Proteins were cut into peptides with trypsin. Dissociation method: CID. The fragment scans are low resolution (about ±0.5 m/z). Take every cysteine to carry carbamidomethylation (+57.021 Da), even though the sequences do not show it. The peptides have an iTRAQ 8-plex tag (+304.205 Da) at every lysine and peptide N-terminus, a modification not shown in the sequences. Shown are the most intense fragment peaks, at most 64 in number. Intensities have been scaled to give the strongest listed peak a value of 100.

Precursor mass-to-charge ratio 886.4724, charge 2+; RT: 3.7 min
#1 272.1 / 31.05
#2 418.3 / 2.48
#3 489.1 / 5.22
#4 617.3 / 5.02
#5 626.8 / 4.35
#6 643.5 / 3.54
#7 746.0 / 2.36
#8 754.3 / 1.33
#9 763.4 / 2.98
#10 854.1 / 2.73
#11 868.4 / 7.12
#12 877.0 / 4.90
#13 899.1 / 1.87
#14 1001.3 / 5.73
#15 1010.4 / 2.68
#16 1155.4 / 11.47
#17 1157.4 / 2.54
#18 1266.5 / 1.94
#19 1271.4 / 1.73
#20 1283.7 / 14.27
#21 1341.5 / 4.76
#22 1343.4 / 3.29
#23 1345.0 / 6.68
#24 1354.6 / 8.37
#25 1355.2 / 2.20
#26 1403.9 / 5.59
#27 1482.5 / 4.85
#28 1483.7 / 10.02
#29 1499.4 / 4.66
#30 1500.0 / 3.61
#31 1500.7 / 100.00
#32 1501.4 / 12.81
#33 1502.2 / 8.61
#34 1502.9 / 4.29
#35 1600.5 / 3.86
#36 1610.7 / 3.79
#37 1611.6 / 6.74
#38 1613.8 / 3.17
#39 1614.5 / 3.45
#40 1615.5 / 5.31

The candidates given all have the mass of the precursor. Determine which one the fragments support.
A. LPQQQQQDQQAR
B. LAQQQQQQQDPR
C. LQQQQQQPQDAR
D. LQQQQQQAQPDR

Choice B (LAQQQQQQQDPR).

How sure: 0.99
Assigned peaks: 272.1 = y2 | 418.3 = b1 | 489.1 = b2 | 617.3 = b3 | 754.3 = y6-NH3 | 1001.3 = b6 | 1010.4 = y8-NH3 | 1155.4 = y9 | 1266.5 = y10-NH3 | 1283.7 = y10 | 1354.6 = y11 | 1482.5 = b10-H2O | 1483.7 = b10-NH3 | 1500.7 = b10